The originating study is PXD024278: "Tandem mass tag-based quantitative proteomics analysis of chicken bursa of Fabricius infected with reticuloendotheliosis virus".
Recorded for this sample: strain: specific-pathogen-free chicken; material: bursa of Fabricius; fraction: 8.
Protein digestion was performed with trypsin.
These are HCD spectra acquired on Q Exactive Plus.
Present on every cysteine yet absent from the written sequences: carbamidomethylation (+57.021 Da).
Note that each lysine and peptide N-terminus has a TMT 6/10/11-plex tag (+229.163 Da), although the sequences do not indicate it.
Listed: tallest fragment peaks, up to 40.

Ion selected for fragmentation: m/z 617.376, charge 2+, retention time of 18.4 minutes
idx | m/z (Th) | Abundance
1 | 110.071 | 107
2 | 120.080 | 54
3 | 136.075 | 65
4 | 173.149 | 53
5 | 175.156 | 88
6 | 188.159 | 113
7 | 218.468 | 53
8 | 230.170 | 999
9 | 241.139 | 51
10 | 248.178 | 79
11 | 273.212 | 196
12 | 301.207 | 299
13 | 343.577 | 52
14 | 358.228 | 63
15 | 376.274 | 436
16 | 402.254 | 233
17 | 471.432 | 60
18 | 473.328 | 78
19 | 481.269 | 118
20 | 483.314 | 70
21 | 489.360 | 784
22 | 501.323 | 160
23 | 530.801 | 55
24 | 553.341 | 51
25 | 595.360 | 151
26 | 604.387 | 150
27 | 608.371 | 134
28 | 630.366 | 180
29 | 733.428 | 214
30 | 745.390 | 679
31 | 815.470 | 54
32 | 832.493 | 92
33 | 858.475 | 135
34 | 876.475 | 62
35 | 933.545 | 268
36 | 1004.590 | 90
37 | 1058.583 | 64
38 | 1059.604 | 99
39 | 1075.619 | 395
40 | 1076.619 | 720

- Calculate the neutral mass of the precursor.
  1232.737 Da = 2 × (m/z − 1.00728).

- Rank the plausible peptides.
  1. ATVEDLK, probability 0.99

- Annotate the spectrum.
  y1 376.274
y2 489.360
y3 604.387
y4 733.428
y5 832.493
y6 933.545
b1 301.207
b2 402.254
b3 501.323
b4 630.366
b5 745.390
b6 858.475
y5-NH3 815.470
b3-H2O 483.314
a1 273.212
a3 473.328
precursor-H2O^2 608.371
cleaved tag 230.170

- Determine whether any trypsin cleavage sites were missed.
  Zero missed sites.

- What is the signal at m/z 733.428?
  m/z 733.428 corresponds to y4, i.e. the last 4 residues (EDLK), charge 1+.

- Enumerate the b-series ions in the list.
  b1, b2, b3, b4, b5 and b6.